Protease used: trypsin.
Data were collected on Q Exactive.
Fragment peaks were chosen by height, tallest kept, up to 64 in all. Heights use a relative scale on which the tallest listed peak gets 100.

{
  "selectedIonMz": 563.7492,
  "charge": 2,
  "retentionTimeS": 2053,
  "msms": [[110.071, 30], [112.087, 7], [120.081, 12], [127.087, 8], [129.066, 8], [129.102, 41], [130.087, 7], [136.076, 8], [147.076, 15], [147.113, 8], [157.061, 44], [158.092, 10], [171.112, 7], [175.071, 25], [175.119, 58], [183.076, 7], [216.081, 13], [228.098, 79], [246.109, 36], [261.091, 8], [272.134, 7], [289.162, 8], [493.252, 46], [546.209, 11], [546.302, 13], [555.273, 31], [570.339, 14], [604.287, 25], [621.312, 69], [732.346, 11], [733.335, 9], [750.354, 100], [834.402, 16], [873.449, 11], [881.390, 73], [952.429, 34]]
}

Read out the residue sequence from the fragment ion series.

With a charge of 2+, the precursor at m/z 563.7492 amounts to 1125.484 Da as a neutral molecule.

The y-ion series, read from the C-terminus, with a start of 19.018 (water plus a proton):
y1 175.119: +156.101 = R
y2 289.162: +114.043 = N
y4 493.252: +204.090 = tentatively F + G, order unknown
y5 621.312: +128.060 = Q
y6 750.354: +129.042 = E
y7 881.390: +131.036 = M
y8 952.429: +71.039 = A
Difference between MH+ and the last y ion: 174.06 = a gap consistent with S + S

b ions, from the N-terminus, starting at a proton (1.007):
b2 175.071: +174.064 = a gap consistent with S + S
b3 246.109: +71.038 = A

What the steps support is <gap 174.064>AMEQ<gap 204.090>NR; they leave the rest open.

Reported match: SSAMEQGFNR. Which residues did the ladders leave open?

174.064 Da is SS, whose residues add up to 174.064.
204.090 Da is GF, whose residues add up to 204.090.
The whole peptide comes to 1125.487 Da, against 1125.484 measured.

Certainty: confident
Labelled peaks: {"y6": 750.354, "b3-H2O": 228.098, "y7": 881.390, "y5": 621.312, "y1": 175.119, "y4": 493.252, "b2-H2O": 157.061, "b3": 246.109, "y8": 952.429, "b2": 175.071, "y5-NH3": 604.287, "a2": 147.076, "imm F": 120.081, "y6-H2O": 732.346, "y1-NH3": 158.092, "y2": 289.162, "int. ME": 261.091, "y2-NH3": 272.134, "imm R-NH3": 112.087}